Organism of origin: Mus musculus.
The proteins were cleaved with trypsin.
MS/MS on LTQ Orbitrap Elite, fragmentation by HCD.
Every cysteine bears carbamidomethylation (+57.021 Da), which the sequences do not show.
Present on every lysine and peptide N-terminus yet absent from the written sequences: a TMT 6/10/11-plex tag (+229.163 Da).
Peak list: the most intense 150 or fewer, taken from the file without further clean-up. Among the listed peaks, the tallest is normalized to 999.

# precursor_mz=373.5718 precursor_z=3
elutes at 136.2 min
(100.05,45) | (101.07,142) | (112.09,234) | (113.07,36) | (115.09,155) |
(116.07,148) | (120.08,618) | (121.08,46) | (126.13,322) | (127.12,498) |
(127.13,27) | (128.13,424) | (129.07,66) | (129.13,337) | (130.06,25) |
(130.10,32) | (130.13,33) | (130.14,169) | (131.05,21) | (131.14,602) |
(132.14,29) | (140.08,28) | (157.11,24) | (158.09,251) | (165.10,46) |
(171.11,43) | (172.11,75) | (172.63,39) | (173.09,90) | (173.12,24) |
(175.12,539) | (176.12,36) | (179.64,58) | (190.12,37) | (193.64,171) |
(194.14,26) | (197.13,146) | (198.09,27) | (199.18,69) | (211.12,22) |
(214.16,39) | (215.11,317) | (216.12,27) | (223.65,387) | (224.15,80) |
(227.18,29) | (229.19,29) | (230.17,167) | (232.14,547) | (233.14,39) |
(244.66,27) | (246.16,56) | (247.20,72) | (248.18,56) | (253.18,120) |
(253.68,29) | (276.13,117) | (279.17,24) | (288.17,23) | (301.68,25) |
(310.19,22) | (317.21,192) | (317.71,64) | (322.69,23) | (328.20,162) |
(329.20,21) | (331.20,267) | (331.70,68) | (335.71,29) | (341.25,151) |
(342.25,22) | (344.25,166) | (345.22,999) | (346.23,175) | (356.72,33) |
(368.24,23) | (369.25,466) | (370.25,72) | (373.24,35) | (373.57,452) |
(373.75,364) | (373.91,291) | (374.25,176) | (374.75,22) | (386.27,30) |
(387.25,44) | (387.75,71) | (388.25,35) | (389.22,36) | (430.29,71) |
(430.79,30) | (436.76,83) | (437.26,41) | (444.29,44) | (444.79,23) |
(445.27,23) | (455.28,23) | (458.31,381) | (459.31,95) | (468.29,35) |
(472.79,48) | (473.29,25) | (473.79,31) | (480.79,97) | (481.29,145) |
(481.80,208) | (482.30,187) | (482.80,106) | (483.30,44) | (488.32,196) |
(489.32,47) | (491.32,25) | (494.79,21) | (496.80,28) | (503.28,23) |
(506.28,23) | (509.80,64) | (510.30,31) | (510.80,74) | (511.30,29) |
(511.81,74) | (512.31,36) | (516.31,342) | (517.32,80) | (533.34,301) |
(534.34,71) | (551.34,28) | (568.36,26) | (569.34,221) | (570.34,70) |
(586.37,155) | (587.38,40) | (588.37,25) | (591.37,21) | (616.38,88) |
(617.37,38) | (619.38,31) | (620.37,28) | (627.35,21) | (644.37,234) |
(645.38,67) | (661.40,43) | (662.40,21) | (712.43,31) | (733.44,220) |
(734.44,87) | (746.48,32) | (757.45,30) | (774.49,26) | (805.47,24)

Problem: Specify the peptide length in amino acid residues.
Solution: 7 residues in total.

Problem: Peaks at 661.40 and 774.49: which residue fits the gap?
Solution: Subtraction gives 113.09, which matches the residue mass of leucine or isoleucine (L/I) (113.08).

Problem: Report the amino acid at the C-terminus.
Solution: Arginine (R)

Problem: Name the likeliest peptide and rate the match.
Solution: RFQILGR
Match confidence: very high, 99%

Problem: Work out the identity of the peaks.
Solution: [(175.12, "y1"), (232.14, "y2"), (345.22, "y3"), (173.12, "y3^2"), (458.31, "y4"), (586.37, "y5"), (733.44, "y6"), (386.27, "b1"), (193.64, "b1^2"), (533.34, "b2"), (661.40, "b3"), (331.20, "b3^2"), (774.49, "b4"), (387.75, "b4^2"), (444.29, "b5^2"), (157.11, "y1-H2O"), (158.09, "y1-NH3"), (215.11, "y2-NH3"), (328.20, "y3-NH3"), (569.34, "y5-NH3"), (516.31, "b2-NH3"), (644.37, "b3-NH3"), (322.69, "b3-NH3^2"), (757.45, "b4-NH3"), (746.48, "a4"), (373.57, "p^3"), (171.11, "int LG"), (199.18, "int IL-CO"), (227.18, "int IL"), (276.13, "int FQ"), (389.22, "int FQI"), (101.07, "immonium Q"), (112.09, "immonium R-NH3"), (120.08, "immonium F"), (230.17, "cleaved tag"), (126.13, "tag reporter"), (127.12, "tag reporter"), (127.13, "tag reporter"), (128.13, "tag reporter"), (129.13, "tag reporter"), (130.13, "tag reporter"), (130.14, "tag reporter"), (131.14, "tag reporter"), (121.08, "immonium F isotope"), (132.14, "tag reporter isotope"), (176.12, "y1 isotope"), (194.14, "b1^2 isotope"), (216.12, "y2-NH3 isotope"), (233.14, "y2 isotope"), (329.20, "y3-NH3 isotope"), (331.70, "b3^2 isotope"), (346.23, "y3 isotope"), (373.91, "p^3 isotope"), (388.25, "b4^2 isotope"), (444.79, "b5^2 isotope"), (459.31, "y4 isotope"), (517.32, "b2-NH3 isotope"), (534.34, "b2 isotope"), (570.34, "y5-NH3 isotope"), (587.38, "y5 isotope"), (645.38, "b3-NH3 isotope"), (662.40, "b3 isotope"), (734.44, "y6 isotope")]

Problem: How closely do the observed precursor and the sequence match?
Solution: The calculated m/z comes out at 373.5714, for an error of +1.1 ppm.

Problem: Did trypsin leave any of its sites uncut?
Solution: Yes: after R1 (1 in all).

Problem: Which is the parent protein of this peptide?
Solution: DnaJ homolog subfamily C member 9 (Dnajc9, Q91WN1), residues 58 to 64.